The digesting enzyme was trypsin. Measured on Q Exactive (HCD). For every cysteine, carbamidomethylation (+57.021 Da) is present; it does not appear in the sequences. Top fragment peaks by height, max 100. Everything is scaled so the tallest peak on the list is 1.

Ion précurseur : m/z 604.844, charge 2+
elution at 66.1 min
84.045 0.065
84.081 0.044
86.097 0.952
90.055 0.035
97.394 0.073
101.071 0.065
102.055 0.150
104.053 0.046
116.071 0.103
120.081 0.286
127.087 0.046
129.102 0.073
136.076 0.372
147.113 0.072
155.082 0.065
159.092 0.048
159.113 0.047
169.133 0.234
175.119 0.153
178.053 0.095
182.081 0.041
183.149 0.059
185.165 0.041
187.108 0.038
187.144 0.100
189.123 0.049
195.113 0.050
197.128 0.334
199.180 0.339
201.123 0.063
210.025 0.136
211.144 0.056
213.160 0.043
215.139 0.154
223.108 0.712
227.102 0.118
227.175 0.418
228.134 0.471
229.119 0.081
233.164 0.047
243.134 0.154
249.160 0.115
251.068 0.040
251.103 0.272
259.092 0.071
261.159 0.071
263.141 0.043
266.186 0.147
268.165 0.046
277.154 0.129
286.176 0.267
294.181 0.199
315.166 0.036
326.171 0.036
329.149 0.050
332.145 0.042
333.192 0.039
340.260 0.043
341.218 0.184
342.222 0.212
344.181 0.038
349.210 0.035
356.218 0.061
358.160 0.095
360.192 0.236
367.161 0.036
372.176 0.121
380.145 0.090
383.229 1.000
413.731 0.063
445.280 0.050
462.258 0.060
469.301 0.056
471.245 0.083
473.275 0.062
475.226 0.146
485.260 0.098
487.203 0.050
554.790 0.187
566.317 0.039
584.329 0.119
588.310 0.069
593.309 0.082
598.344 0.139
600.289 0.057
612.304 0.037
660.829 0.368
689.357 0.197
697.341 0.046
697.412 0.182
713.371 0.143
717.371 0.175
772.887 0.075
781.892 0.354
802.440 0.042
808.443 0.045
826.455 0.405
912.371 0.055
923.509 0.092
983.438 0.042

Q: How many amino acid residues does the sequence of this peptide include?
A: Peptide length = 11 residues.

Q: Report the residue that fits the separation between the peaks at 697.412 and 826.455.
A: The residue matching the gap of 129.043 is glutamate (E), residue mass 129.043.

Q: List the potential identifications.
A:
#1 IIIEEVEPPVA: 0.99

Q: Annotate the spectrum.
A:
* 383.23 = y4
* 86.10 = imm(L/I)
* 227.18 = b2
* 826.46 = b7
* 199.18 = a2
* 286.18 = y3
* 294.18 = PPV internal
* 697.41 = b6
* 102.06 = imm(E)
* 598.34 = b5
* 372.18 = IEE internal
* 485.26 = IIEE internal
* 358.16 = EEV internal
* 923.51 = b8
* 471.25 = IEEV internal
* 84.05 = imm(E-H2O)
* 356.22 = IIE internal
* 469.30 = b4
* 487.20 = EEVE internal
* 189.12 = y2
* 268.17 = y3-H2O
* 808.44 = b7-H2O
* 340.26 = b3
* 326.17 = VEP internal
* 90.06 = y1

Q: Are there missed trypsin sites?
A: Zero.